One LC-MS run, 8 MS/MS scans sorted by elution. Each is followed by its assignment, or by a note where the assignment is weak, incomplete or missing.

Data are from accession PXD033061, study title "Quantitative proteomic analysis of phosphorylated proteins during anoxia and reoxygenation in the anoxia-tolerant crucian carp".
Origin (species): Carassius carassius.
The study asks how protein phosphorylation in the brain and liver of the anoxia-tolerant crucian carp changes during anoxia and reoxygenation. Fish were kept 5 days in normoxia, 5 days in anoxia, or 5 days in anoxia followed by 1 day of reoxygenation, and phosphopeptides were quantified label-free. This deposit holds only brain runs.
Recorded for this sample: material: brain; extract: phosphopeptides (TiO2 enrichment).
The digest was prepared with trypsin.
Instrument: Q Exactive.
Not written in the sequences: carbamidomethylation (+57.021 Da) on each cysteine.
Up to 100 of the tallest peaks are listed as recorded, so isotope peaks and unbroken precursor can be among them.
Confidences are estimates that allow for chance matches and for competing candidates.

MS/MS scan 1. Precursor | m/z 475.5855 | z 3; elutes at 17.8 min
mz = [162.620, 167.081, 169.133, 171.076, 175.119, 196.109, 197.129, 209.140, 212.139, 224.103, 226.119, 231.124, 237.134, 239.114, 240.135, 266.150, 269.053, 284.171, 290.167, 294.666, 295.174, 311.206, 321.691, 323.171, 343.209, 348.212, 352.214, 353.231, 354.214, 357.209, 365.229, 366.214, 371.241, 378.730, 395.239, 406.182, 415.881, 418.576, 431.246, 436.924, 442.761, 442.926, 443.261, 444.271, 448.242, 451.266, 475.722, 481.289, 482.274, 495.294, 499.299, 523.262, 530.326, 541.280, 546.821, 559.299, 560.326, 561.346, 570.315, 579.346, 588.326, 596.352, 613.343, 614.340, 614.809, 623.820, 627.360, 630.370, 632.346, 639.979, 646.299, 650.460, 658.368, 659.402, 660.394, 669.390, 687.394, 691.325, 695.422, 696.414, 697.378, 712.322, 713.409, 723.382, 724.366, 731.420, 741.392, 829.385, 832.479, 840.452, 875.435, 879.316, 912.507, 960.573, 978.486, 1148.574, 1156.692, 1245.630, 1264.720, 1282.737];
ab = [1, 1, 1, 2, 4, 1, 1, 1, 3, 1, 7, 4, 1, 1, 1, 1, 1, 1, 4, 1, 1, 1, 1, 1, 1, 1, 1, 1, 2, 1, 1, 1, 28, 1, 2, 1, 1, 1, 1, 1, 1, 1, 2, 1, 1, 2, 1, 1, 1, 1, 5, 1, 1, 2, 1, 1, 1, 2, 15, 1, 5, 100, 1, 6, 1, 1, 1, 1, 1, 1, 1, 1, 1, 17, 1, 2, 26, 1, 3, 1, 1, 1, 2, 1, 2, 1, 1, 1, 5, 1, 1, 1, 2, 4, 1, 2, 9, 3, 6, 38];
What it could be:
  TS(ph)PVKHVPQPVR 85%
  T(ph)SPVKHVPQPVR 15%
Calculated monoisotopic mass: 1423.7337 Da
Measured neutral mass: 1423.735 Da
Stretches of unproven order: T1-S2, P10-V11
What each peak is for the leading candidate:
* 169.133 = internal-PV-CO
* 171.076 = b2-H3PO4
* 175.119 = y1
* 197.129 = internal-PV
* 209.140 = internal-HV-CO
* 226.119 = internal-PQ
* 237.134 = internal-HV
* 269.053 = b2
* 290.167 = y5-NH3 2+
* 323.171 = internal-PQP
* 348.212 = y6 2+
* 353.231 = y3-H2O
* 354.214 = y3-NH3
* 365.229 = internal-VKH
* 366.214 = b7-H3PO4 2+
* 371.241 = y3
* 442.926 = p-H3PO4 3+
* 481.289 = y4-H2O
* 482.274 = y4-NH3
* 495.294 = b5-H3PO4
* 499.299 = y4
* 530.326 = y9 2+
* 596.352 = y5
* 632.346 = b6-H3PO4
* 695.422 = y6
* 712.322 = b6-H2O
* 731.420 = b7-H3PO4
* 832.479 = y7
* 960.573 = y8
* 1156.692 = y10

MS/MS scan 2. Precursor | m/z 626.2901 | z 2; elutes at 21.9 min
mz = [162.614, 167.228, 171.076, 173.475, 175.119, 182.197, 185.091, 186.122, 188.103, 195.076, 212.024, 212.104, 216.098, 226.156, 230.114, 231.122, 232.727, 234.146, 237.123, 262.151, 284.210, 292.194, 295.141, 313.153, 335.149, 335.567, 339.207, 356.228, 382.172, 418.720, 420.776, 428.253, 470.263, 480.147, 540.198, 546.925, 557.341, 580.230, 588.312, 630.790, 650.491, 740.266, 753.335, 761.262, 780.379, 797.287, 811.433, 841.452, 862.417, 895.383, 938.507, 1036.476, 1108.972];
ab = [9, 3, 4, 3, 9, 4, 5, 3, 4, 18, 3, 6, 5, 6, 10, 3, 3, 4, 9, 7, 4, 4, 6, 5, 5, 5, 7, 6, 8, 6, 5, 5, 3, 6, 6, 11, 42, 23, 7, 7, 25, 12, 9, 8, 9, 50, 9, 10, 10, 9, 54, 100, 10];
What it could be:
  NTPS(ph)QSPVVSR 55%
  NTPSQS(ph)PVVSR 45%
Measured neutral mass: 1250.566 Da
What each peak is for the leading candidate:
* 175.119 = y1
* 185.091 = internal-SP
* 188.103 = a2
* 216.098 = b2
* 262.151 = y2
* 295.141 = b3-H2O
* 313.153 = b3
* 382.172 = b4-H3PO4
* 480.147 = b4
* 557.341 = y5
* 841.452 = y8-H3PO4
* 938.507 = y9-H3PO4
* 1036.476 = y9

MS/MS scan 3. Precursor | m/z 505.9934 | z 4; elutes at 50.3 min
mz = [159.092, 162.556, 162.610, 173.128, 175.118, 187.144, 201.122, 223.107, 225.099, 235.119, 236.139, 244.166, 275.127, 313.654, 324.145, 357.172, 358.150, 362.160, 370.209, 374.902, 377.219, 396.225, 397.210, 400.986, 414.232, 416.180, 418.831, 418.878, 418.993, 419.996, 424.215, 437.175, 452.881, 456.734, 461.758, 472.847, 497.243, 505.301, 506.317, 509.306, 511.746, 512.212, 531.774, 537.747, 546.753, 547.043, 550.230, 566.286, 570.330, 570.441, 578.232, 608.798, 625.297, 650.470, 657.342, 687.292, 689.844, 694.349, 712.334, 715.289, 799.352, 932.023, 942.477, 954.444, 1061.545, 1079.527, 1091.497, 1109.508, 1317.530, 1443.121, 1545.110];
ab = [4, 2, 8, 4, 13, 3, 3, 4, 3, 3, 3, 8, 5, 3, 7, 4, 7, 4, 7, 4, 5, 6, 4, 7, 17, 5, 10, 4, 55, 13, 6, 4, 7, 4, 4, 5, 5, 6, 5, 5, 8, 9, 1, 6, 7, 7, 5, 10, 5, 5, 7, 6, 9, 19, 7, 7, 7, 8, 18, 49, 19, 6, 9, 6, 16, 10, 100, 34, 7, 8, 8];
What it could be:
  HSESHHPPLSLSSLTS(ph)PK 90%
  HSESHHPPLSLSSLT(ph)SPK 10%
Calculated monoisotopic mass: 2019.9415 Da
Measured neutral mass: 2019.944 Da
Stretches of unproven order: H1-S2, E3-H5, P7-L9, T15-S16, P17-K18
What each peak is for the leading candidate:
* 173.128 = internal-LS-CO
* 201.122 = internal-LS
* 225.099 = b2
* 235.119 = internal-HP
* 244.166 = y2
* 275.127 = internal-HH
* 358.150 = b6 2+
* 362.160 = internal-SHH
* 414.232 = y4-H3PO4
* 456.734 = y8 2+
* 511.746 = b9 2+
* 512.212 = y4
* 578.232 = b5
* 625.297 = y5
* 712.334 = y6
* 715.289 = b6
* 799.352 = y7
* 1091.497 = b10-H2O
* 1109.508 = b10

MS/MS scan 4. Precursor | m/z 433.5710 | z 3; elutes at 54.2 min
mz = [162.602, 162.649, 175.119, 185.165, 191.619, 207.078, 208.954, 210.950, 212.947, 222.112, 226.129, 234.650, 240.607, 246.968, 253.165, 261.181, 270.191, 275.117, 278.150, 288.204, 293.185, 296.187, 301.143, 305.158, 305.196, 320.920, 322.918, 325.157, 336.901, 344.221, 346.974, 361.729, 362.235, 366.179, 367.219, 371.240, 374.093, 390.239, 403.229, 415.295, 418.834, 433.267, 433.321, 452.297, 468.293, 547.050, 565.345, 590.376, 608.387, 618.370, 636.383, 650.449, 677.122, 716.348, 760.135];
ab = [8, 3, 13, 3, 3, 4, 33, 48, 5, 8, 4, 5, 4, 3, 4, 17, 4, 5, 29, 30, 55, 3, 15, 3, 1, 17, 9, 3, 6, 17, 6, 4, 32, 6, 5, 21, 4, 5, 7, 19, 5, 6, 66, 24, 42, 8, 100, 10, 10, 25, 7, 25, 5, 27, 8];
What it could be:
  LRLS(ph)PSPPPVR 90%
  LRLSPS(ph)PPPVR 5%
Calculated monoisotopic mass: 1297.6908 Da
Measured neutral mass: 1297.691 Da
Stretches of unproven order: L1-R2, L3-S6, P9-V10
What each peak is for the leading candidate:
* 175.119 = y1
* 234.650 = y4 2+
* 253.165 = b2-NH3
* 270.191 = b2
* 367.219 = b7-H3PO4 2+
* 371.240 = y3
* 452.297 = b4-H3PO4
* 468.293 = y4
* 565.345 = y5
* 636.383 = b6-H3PO4
* 716.348 = b6-H2O

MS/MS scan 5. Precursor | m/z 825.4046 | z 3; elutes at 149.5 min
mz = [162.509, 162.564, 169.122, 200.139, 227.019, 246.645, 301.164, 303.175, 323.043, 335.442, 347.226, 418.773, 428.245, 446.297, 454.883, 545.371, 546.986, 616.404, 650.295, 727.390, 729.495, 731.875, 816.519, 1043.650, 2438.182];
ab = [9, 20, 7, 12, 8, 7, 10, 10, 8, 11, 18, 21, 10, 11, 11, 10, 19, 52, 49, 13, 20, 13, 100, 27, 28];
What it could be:
  AKEVAEVS(ph)PMS(ph)AANLSIAVVTVK 90%
Calculated monoisotopic mass: 2473.1940 Da
Measured neutral mass: 2473.192 Da
Stretches of unproven order: A1-K2, E3-V4, A5-V7, S8-A13, N14-L15, T21-K23
What each peak is:
* 200.139 = b2
* 347.226 = y3
* 428.245 = b4
* 446.297 = y4
* 545.371 = y5
* 616.404 = y6
* 727.390 = b7
* 729.495 = y7
* 816.519 = y8
* 1043.650 = y10

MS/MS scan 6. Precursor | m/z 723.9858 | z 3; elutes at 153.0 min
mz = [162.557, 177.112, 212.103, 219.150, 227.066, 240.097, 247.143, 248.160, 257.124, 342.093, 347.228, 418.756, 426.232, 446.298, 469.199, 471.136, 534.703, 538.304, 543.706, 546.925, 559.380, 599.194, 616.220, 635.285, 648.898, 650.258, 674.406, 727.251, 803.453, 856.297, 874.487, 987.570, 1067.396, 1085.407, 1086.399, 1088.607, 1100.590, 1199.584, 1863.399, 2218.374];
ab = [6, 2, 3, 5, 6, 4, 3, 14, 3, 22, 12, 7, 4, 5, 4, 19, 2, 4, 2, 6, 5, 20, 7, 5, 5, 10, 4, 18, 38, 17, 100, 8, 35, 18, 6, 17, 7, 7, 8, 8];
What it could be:
  (ac)-S(ph)DDEQQEQTIAEDLVVTK 99%
Calculated monoisotopic mass: 2168.9362 Da
Measured neutral mass: 2168.936 Da
Stretches of unproven order: S1-Q8, T17-K18
What each peak is:
* 227.066 = b2-H3PO4
* 248.160 = y2
* 257.124 = internal-QQ
* 342.093 = b3-H3PO4
* 347.228 = y3
* 446.298 = y4
* 471.136 = b4-H3PO4
* 559.380 = y5
* 599.194 = b5-H3PO4
* 674.406 = y6
* 727.251 = b6-H3PO4
* 803.453 = y7
* 856.297 = b7-H3PO4
* 874.487 = y8
* 987.570 = y9
* 1085.407 = b9-H3PO4
* 1088.607 = y10

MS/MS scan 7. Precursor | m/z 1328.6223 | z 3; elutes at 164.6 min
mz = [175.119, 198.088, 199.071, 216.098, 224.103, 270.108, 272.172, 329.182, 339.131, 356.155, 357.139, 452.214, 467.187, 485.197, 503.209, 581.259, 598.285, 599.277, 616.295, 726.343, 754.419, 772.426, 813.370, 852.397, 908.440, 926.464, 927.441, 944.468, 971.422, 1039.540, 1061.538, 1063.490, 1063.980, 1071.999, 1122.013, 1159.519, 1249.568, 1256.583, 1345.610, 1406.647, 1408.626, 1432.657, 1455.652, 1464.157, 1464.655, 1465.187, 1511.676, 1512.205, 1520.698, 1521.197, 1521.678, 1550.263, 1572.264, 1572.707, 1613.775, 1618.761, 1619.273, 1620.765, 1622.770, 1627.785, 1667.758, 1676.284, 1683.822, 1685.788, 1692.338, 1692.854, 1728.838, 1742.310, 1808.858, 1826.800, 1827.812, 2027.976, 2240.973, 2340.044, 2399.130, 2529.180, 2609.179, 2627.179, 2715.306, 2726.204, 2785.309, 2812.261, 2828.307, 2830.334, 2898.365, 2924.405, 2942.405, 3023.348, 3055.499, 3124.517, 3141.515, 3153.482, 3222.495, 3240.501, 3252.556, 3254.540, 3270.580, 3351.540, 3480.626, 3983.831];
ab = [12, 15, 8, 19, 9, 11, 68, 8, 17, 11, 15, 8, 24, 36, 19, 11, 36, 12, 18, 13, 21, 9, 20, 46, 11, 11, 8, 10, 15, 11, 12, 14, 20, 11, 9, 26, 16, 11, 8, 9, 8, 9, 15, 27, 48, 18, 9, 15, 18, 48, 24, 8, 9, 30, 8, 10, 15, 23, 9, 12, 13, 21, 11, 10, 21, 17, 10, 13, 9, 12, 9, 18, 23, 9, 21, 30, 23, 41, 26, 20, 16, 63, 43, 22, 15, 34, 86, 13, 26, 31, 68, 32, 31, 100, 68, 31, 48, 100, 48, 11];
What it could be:
  ESASQIQSLLNSVESAVDAIDEQHSSVGSYPSKTS(ph)PR 80%
  ESASQIQSLLNSVESAVDAIDEQHSSVGSYPS(ph)KTSPR 10%
  ESASQIQSLLNSVESAVDAIDEQHSSVGSYPSKT(ph)SPR 5%
Measured neutral mass: 3982.845 Da
What each peak is for the leading candidate:
* 175.119 = y1
* 198.088 = internal-SQ-H2O
* 199.071 = b2-H2O
* 216.098 = internal-SQ
* 270.108 = b3-H2O
* 272.172 = y2
* 329.182 = y6-H3PO4 2+
* 357.139 = b4-H2O
* 485.197 = b5-H2O
* 503.209 = b5
* 598.285 = b6-H2O
* 599.277 = b6-NH3
* 616.295 = b6
* 726.343 = b7-H2O
* 754.419 = y7-H3PO4
* 813.370 = b8-H2O
* 852.397 = y7
* 926.464 = b9-H2O
* 927.441 = b9-NH3
* 944.468 = b9
* 971.422 = y17 2+
* 1039.540 = b10-H2O
* 1061.538 = y10-H3PO4
* 1063.490 = y19 2+
* 1071.999 = y20-H3PO4 2+
* 1159.519 = y10
* 1249.568 = y23 2+
* 1345.610 = y12
* 1432.657 = y13
* 1455.652 = y27-NH3 2+
* 1464.157 = y27 2+
* 1464.655 = y27 2+ 13C
* 1511.676 = y28-H2O 2+
* 1512.205 = y28-NH3 2+
* 1520.698 = y28 2+
* 1521.197 = y28 2+ 13C
* 1620.765 = y30 2+
* 1627.785 = b16-NH3
* 1676.284 = y31-NH3 2+
* 1692.338 = y32-H3PO4 2+
* 1692.854 = y32-H3PO4 2+ 13C
* 1728.838 = y16-H3PO4
* 1826.800 = y16
* 1827.812 = y16 13C
* 2027.976 = y19-H3PO4
* 2240.973 = y20
* 2340.044 = y21
* 2529.180 = y24-H3PO4
* 2609.179 = y24-H2O
* 2627.179 = y24
* 2715.306 = y26-H3PO4
* 2726.204 = y25
* 2942.405 = y28-H3PO4
* 3023.348 = y28-NH3
* 3055.499 = y29-H3PO4
* 3153.482 = y29
* 3222.495 = y30-H2O
* 3240.501 = y30
* 3270.580 = y31-H3PO4
* 3351.540 = y31-NH3
* 3983.831 = p

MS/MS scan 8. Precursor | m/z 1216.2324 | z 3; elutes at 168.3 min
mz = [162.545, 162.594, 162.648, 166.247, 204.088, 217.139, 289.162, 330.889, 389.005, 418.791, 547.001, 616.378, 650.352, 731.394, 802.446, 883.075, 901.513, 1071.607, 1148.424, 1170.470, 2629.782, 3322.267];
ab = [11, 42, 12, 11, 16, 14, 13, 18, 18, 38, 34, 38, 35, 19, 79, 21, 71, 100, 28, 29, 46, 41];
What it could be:
  LNSQQS(ph)MEYLSEEECAQVQQLGLVADTLINR 15%
  LNSQQSMEY(ph)LSEEECAQVQQLGLVADTLINR 15%
  LNS(ph)QQSMEYLSEEECAQVQQLGLVADTLINR 15%
  LNSQQSMEYLS(ph)EEECAQVQQLGLVADTLINR 10%
  none of these 45%
Measured neutral mass: 3645.675 Da
What each peak is for the leading candidate:
* 289.162 = y2
* 616.378 = y5
* 731.394 = y6
* 802.446 = y7
* 901.513 = y8
* 1071.607 = y10